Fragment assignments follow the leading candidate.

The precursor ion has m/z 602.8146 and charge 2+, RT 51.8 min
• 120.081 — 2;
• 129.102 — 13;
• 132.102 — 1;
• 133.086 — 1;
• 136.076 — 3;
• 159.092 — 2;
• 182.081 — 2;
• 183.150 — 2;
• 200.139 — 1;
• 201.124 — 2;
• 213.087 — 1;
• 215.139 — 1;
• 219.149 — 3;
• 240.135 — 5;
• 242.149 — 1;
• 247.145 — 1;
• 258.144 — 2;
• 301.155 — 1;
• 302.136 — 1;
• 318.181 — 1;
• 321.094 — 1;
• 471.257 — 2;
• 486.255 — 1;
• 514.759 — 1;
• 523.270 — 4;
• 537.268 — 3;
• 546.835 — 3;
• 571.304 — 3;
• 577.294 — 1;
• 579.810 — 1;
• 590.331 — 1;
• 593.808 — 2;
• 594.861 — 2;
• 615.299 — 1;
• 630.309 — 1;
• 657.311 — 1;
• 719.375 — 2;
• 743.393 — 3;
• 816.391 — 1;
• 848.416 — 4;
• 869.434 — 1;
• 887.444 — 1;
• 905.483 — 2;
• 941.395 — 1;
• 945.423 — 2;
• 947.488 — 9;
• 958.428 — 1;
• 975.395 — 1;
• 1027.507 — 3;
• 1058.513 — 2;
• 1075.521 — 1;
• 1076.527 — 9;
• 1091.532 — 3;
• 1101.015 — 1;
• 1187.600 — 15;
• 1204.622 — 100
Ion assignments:
mz,ion
132.102,y1+ +L
318.181,y2+ +W
590.331,y5+ +KGS
719.375,y6+ +E
848.416,y7+ +E
947.488,y8+ +V
1076.527,y9+ +E
258.144,b2+ +KE
486.255,b4+ +VE
615.299,b5+ +E
743.393,b6+ +K
887.444,b8+ +GS
537.268,b9++ +W
1058.513,y9-H2O+
240.135,b2-H2O+
869.434,b8-H2O+
593.808,parent-H2O++
1204.622,parent+
159.092,Imm-W
Sequence: KEVEEKGSWL
Confidence: 99%
PTMs: none | Elemental formula: C54H85N13O18 | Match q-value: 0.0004 | Source protein: Josephin-2 (JOSD2, Q8TAC2) | Position in protein: 176-185 | Taxon: Homo sapiens | Precursor neutral mass: 1203.615 Da

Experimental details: This sample is of Homo sapiens origin. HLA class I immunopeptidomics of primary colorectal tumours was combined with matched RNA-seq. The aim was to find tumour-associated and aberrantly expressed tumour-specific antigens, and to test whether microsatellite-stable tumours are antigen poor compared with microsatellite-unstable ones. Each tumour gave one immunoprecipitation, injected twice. The sample: material: primary tumor tissue (colon); clinical group: colorectal adenocarcinoma; extract: HLA class I peptides (W6/32 immunoprecipitation). Digestion: none; peptides measured without protease treatment. The data come from Orbitrap Ascend.